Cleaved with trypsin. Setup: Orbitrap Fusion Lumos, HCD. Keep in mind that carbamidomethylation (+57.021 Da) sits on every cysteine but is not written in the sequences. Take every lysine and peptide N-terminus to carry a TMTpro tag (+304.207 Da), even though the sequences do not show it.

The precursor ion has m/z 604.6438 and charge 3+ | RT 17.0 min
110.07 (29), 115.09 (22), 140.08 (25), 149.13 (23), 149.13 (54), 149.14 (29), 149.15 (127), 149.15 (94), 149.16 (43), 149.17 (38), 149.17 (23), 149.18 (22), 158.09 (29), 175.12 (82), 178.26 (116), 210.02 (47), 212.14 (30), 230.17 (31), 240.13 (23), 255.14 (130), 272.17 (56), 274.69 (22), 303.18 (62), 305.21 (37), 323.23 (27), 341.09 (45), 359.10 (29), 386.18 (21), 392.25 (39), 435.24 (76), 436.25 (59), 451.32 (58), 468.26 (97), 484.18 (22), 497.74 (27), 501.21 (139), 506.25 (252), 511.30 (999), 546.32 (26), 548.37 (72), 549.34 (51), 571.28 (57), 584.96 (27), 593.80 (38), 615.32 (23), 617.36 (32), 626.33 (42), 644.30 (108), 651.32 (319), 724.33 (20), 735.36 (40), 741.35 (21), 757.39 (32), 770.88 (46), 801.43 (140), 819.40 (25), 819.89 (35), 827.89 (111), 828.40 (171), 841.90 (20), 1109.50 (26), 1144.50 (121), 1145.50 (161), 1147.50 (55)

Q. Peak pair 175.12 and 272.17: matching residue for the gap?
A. It works out to 97.05, which fits proline (P) (residue mass 97.05).

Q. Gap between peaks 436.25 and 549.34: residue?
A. It works out to 113.09, which fits leucine or isoleucine (L/I) (residue mass 113.08).

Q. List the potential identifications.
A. {"MLHDNRDDPAAPR": "near certain, 99%"}

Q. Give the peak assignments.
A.
110.07 → Imm-H
158.09 → y1-NH3
175.12 → y1
240.13 → int(PAA)
255.14 → y2-NH3
272.17 → y2
305.21 → cleaved tag
386.18 → int(DNR)
436.25 → b1
497.74 → y9-NH3^2
501.21 → int(DNRD)
506.25 → y9^2
511.30 → y5
549.34 → b2
593.80 → b7^2
626.33 → y6
651.32 → b8^2
735.36 → b10^2
741.35 → y7
770.88 → b11^2
801.43 → b4
1109.50 → y10-NH3